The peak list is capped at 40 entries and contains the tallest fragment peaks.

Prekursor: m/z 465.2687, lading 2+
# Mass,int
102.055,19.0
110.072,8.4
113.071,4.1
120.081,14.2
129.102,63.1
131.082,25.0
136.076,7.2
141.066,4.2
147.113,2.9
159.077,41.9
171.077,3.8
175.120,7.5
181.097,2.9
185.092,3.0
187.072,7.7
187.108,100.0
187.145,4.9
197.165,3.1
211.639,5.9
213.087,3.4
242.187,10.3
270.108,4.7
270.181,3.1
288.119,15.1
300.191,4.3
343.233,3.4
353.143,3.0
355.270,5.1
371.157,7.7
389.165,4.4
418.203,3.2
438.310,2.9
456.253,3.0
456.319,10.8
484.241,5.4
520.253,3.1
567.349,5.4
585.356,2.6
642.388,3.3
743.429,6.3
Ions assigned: 187.108 [y2 +PA] | 300.191 [y3 +I] | 159.077 [b2 +TG] | 288.119 [b3 +E] | 389.165 [b4 +T] | 743.429 [b7 +IKI] | 141.066 [b2-18] | 270.108 [b3-18] | 371.157 [b4-18] | 484.241 [b5-18] | 131.082 [a2] | 187.072 [int(GE)] | 242.187 [int(IK)] | 343.233 [int(TIK)] | 355.270 [int(IKI)] | 456.319 [int(TIKI)] | 102.055 [Imm-E]
Peptide matches:
* TGETIKIPA (98%)
Modified residues: none | Molecular formula: C41H72N10O14 | Share of listed intensity explained: 63% | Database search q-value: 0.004 | From protein: DNA-binding protein HU family (hupB3, Q0K1U9) | Position in protein: 65-73 | Measured neutral mass: 928.523 Da | Peptide ends: one end was not made by the enzyme | Stretches of unproven order: T1-G2, I5-K6, P8-A9

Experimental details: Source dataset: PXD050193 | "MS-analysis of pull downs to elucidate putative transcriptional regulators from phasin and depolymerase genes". Species of origin: Cupriavidus necator H16. Promoter pull-down assays with crude protein extracts of a Ralstonia eutropha (Cupriavidus necator) H16-derived PHA copolymer-producing strain were used to find putative transcriptional regulators of the phasin gene phaP1 and the depolymerase genes phaZ3 and phaZ5. Extracts came from the growth phase (24 h, basal PHA) and the PHA-accumulation phase (72 h) on canola oil. Sample details: strain: Re2058/pCB113 (derived from H16); material: promoter pull-down eluate from crude protein extract; medium: mineral salts medium with canola oil and urea; treatment: promoter DNA pull-down. The proteins had been digested by trypsin. Spectrometer: Q Exactive HF. Charge deconvolution was applied to those fragments whose charge was readable.